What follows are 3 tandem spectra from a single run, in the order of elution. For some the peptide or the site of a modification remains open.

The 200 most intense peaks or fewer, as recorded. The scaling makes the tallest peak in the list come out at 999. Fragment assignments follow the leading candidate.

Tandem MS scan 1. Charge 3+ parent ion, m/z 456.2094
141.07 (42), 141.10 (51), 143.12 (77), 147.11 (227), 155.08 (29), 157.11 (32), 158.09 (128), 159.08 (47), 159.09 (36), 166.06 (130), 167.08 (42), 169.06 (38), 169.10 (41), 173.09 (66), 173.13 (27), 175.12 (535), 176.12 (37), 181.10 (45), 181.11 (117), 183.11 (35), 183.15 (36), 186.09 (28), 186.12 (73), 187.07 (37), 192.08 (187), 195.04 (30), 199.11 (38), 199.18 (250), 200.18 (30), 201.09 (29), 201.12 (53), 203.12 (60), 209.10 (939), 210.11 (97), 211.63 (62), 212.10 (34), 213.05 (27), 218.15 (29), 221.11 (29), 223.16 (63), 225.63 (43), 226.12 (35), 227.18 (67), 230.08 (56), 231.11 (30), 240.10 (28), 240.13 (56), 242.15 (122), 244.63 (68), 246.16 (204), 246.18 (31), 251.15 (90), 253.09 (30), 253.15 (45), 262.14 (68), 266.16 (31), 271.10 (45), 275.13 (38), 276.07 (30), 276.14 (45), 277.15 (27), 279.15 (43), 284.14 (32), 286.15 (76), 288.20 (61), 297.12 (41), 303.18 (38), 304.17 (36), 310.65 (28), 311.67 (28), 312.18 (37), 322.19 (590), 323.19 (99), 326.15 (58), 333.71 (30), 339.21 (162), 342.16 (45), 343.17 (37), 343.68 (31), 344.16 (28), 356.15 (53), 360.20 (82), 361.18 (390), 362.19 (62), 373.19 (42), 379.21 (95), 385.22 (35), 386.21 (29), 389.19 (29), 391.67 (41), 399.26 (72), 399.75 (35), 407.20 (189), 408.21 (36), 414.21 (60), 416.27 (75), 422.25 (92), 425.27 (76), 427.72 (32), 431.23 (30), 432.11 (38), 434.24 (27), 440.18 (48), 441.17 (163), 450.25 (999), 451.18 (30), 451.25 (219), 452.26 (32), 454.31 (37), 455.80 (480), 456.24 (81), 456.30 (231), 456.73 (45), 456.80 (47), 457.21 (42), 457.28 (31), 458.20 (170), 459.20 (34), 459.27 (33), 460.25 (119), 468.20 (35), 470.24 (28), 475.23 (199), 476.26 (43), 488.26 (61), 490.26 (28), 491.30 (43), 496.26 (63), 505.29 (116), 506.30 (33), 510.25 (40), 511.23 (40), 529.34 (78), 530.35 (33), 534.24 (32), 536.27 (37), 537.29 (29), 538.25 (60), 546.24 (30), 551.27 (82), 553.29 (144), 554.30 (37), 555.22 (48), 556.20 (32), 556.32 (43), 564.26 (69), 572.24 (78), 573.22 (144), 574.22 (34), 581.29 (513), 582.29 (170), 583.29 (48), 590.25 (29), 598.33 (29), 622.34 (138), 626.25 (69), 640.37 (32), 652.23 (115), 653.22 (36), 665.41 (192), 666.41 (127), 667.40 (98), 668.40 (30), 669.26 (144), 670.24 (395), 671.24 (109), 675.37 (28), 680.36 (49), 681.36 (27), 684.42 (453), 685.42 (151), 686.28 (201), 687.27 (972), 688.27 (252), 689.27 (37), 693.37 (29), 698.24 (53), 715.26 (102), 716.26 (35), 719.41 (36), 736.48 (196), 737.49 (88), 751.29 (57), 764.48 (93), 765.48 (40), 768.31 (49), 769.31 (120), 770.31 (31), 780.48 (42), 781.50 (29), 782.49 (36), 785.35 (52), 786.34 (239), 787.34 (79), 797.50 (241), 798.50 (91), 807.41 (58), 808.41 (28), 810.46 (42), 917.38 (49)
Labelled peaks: y1 (175.12), y3 (361.18), y3^2 (181.10), y4 (458.20), y5 (573.22), y6 (687.27), y7 (786.34), y8 (917.38), b2 (209.10), b3 (322.19), b4 (450.25), b4^2 (225.63), b5 (581.29), b6 (680.36), y1-18 (157.11), y1-17 (158.09), y2-18 (286.15), y3-18 (343.17), y3-17 (344.16), y4-17 (441.17), y5-18 (555.22), y5-17 (556.20), y6-18 (669.26), y6-17 (670.24), y7-17 (769.31), b3-18 (304.17), b5-17 (564.26), b7-17^2 (389.19), a2 (181.11), a4 (422.25), a5 (553.29), int(GE-28) (159.08), int(GE-18) (169.06), int(GE) (187.07), int(DN(-17.03)) (213.05), int(HI-28) (223.16), int(ND) (230.08), int(IQ) (242.15), int(HI) (251.15), int(IQM) (373.19), int(HIQ) (379.21), int(HIQM) (510.25), y1 iso1 (176.12), b2 iso1 (210.11), b3 iso1 (323.19), y3 iso1 (362.19), b4 iso1 (451.25), b4 iso2 (452.26), y4 iso1 (459.20), a5 iso1 (554.30), b5 iso1 (582.29), b5 iso2 (583.29), y6-17 iso1 (671.24), b6 iso1 (681.36), y6 iso1 (688.27), y7-17 iso1 (770.31), y7 iso1 (787.34)
Best hit: AHIQMVNDN(-17.03)GER
Reliability: leaning
Could also be: none

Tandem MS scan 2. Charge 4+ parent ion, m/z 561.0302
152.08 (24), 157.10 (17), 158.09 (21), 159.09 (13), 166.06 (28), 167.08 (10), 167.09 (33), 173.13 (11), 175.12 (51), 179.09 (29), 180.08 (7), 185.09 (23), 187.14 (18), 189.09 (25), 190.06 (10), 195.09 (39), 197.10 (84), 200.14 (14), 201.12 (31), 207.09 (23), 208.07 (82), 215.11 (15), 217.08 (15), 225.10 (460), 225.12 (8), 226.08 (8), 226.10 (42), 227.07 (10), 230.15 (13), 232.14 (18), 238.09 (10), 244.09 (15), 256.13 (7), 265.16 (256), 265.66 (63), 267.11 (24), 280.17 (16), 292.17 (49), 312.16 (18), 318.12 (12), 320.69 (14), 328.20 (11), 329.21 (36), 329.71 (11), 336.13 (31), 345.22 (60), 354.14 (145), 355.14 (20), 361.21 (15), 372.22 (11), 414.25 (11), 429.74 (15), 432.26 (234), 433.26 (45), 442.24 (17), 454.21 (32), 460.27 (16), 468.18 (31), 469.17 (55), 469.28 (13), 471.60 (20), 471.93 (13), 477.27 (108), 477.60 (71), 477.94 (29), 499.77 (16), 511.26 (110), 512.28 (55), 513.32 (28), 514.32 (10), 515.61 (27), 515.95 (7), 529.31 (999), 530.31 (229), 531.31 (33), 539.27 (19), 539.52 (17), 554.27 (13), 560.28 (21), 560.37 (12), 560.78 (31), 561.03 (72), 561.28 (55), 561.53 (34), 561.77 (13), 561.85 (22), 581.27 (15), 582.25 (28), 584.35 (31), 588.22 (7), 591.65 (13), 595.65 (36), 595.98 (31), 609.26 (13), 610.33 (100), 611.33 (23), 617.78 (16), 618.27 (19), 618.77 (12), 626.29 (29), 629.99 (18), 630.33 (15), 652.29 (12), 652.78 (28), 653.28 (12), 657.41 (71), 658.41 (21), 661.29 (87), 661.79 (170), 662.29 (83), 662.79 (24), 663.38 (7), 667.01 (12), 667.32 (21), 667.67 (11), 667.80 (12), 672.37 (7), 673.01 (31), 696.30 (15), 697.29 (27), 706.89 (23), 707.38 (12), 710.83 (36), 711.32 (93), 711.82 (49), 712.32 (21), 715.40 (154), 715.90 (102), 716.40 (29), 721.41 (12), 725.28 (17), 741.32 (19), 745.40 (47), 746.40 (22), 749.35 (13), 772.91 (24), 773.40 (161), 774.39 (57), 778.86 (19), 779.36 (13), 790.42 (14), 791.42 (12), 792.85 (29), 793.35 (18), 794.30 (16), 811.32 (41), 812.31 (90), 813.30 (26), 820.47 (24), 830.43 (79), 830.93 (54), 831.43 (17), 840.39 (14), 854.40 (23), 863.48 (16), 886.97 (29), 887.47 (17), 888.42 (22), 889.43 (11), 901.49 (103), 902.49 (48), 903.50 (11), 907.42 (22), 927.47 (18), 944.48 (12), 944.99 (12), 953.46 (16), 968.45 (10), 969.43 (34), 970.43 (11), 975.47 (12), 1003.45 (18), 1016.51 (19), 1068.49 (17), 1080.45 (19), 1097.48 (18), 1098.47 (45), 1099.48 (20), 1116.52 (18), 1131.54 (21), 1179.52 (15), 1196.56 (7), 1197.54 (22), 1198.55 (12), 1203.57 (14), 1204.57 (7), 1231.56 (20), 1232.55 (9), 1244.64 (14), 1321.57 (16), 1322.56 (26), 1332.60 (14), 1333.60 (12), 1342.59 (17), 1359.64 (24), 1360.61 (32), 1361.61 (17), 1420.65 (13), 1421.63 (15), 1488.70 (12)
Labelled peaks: y1 (175.12), y2 (232.14), y3 (345.22), y4 (432.26), y5 (529.31), y5^2 (265.16), y6 (657.41), y6^2 (329.21), y7 (820.47), y8^2 (460.27), y13^2 (715.40), y13^3 (477.27), y14^2 (772.91), y14^3 (515.61), y15^2 (830.43), y16^2 (886.97), y16^3 (591.65), y17^2 (944.48), y17^3 (629.99), y18^3 (673.01), y19^4 (539.27), b2 (225.10), b3 (354.14), b4 (469.17), b5 (582.25), b7 (812.31), b12 (1322.56), b12^2 (661.79), b13 (1421.63), b13^2 (711.32), b14^2 (792.85), y1-17 (158.09), y2-17 (215.11), y3-17 (328.20), y4-18 (414.25), y5-17 (512.28), y6-17^2 (320.69), y13-17^2 (706.89), b2-18 (207.09), b3-18 (336.13), b4-18^2 (226.08), b7-18 (794.30), b12-18^2 (652.78), a2 (197.10), parent^4 (561.03), int(PS-28) (157.10), int(PS-18) (167.08), int(SL-28) (173.13), int(PS) (185.09), int(SL) (201.12), int(HE) (267.11), int(YK) (292.17), int(RADV) (442.24), int(PARADV) (610.33), b2 iso1 (226.10), y5^2 iso1 (265.66), y6^2 iso1 (329.71), b3 iso1 (355.14), y4 iso1 (433.26), y13^3 iso1 (477.60), y13^3 iso2 (477.94), y14^3 iso1 (515.95), y5 iso1 (530.31), y5 iso2 (531.31), y19^4 iso1 (539.52), parent^4 iso1 (561.28), parent^4 iso2 (561.53), int(PARADV) iso1 (611.33), y17^3 iso1 (630.33), b12-18^2 iso1 (653.28), y6 iso1 (658.41), b12^2 iso1 (662.29), b12^2 iso2 (662.79), y13-17^2 iso1 (707.38), b13^2 iso1 (711.82), b13^2 iso2 (712.32), y13^2 iso1 (715.90), y13^2 iso2 (716.40), b14^2 iso1 (793.35), y15^2 iso1 (830.93), y15^2 iso2 (831.43), y16^2 iso1 (887.47), y17^2 iso1 (944.99)
Best hit: SHEN(+0.98)IDDPARADVYKPSLGR
Reliability: confident
Could also be: none
Calculated mass: 2240.0822 Da; Order taken from the database: P8-D12

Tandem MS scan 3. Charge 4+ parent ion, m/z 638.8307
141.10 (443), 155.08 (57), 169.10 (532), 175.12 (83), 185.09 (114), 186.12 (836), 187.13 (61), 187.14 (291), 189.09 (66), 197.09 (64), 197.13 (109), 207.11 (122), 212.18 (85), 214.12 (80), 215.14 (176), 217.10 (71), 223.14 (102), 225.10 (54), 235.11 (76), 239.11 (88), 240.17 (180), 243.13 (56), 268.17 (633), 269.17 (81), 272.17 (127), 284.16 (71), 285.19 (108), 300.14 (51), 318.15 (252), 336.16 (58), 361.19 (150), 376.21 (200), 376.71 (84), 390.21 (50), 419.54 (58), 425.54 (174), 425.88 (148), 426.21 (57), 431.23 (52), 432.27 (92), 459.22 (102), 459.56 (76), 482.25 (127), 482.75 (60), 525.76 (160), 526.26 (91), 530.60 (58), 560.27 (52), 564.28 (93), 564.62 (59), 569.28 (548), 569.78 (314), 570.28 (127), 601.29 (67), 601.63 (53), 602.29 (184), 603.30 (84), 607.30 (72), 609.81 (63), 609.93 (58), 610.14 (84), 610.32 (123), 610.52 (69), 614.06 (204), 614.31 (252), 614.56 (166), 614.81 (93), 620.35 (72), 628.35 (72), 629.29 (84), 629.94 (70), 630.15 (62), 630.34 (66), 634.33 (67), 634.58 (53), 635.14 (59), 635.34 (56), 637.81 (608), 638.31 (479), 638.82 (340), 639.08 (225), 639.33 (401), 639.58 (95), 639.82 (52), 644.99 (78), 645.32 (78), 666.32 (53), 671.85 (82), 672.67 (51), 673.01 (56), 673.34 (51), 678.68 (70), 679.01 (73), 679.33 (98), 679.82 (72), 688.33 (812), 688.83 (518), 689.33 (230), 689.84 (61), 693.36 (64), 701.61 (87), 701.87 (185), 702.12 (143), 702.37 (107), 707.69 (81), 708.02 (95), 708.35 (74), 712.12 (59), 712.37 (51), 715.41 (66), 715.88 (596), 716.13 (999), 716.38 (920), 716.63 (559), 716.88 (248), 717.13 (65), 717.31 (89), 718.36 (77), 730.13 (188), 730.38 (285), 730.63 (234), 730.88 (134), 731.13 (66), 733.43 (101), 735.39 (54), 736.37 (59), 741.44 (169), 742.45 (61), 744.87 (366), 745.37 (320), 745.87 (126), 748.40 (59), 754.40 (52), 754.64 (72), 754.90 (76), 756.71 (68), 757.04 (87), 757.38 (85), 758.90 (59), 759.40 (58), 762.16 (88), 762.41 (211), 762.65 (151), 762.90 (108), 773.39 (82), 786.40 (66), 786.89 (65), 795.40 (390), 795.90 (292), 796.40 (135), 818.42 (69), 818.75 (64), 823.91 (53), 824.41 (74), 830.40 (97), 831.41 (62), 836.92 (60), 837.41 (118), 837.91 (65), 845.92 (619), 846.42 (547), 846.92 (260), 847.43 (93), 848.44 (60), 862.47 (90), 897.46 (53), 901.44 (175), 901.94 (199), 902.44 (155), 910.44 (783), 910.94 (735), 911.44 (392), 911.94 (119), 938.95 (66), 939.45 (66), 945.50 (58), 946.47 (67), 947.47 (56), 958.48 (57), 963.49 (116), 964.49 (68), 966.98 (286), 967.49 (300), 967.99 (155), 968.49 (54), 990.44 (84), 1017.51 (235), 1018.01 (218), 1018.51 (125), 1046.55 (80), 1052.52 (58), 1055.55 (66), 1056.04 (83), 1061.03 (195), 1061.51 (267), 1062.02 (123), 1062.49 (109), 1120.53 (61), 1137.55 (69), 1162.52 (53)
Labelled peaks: y1 (175.12), y2 (272.17), y6 (735.39), y8 (963.49), y8^2 (482.25), y9^2 (525.76), y10 (1137.55), y10^2 (569.28), y11^3 (425.54), y12^2 (688.33), y12^3 (459.22), y13^2 (744.87), y14^2 (795.40), y14^3 (530.60), y15^2 (845.92), y15^3 (564.28), y16^2 (910.44), y16^3 (607.30), y17^2 (966.98), y17^3 (644.99), y18^2 (1017.51), y18^3 (678.68), y19^2 (1061.03), y20^3 (756.71), y21^3 (818.42), y21^4 (614.06), b2 (285.19), b3 (432.27), b5 (620.35), b6 (733.43), b7 (862.47), y6-17 (718.36), y10-17 (1120.53), y10-18^2 (560.27), y11-17^2 (629.29), y12-17^2 (679.82), y15-18^2 (836.92), y15-17^2 (837.41), y16-18^2 (901.44), y17-17^2 (958.48), y19-17^2 (1052.52), b2-17 (268.17), b6-18 (715.41), b8-18 (945.50), b9-18 (1046.55), parent-18^4 (634.33), parent-17^4 (634.58), int(SP) (185.09), int(TI-28) (187.14), int(ST) (189.09), int(TI-18) (197.13), int(FS-28) (207.11), int(TI) (215.14), int(FS-18) (217.10), int(HS) (225.10), int(FS) (235.11), int(TH) (239.11), int(IE) (243.13), int(FST-18) (318.15), int(FST) (336.16), b2-17 iso1 (269.17), y11^3 iso1 (425.88), y11^3 iso2 (426.21), y12^3 iso1 (459.56), y8^2 iso1 (482.75), y9^2 iso1 (526.26), y15^3 iso1 (564.62), y10^2 iso1 (569.78), y10^2 iso2 (570.28), y21^4 iso1 (614.31), y21^4 iso2 (614.56), y21^4 iso3 (614.81), y17^3 iso1 (645.32), y18^3 iso1 (679.01), y12^2 iso1 (688.83), y12^2 iso2 (689.33), y12^2 iso3 (689.84), y13^2 iso1 (745.37), y13^2 iso2 (745.87), y20^3 iso1 (757.04), y20^3 iso2 (757.38), y14^2 iso1 (795.90), y14^2 iso2 (796.40), y21^3 iso1 (818.75), y15-17^2 iso1 (837.91), y15^2 iso1 (846.42), y15^2 iso2 (846.92), y15^2 iso3 (847.43), y16-18^2 iso1 (901.94), y16-18^2 iso2 (902.44), y16^2 iso1 (910.94), y16^2 iso2 (911.44), y16^2 iso3 (911.94), y8 iso1 (964.49), y17^2 iso1 (967.49), y17^2 iso2 (967.99), y17^2 iso3 (968.49), y18^2 iso1 (1018.01), y18^2 iso2 (1018.51)
Best hit: VK(+57.02)FSTIETTLTHSSPMSYGRPR
Reliability: tentative
Could also be: (+57.02)-VKFSTIETTLTHSSPMSYGRPR [doubtful]
The peaks do not settle the modification site.

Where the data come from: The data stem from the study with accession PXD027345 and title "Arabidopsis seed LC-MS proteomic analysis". Sample organism: Arabidopsis thaliana. Sample details: strain: Columbia-0; material: germinating seeds; genotype: wild type; extract: total protein, chloroform/methanol precipitation, tryptic digest. Proteolysis was carried out with trypsin. Fragment spectra were generated by HCD and measured on Q Exactive HF.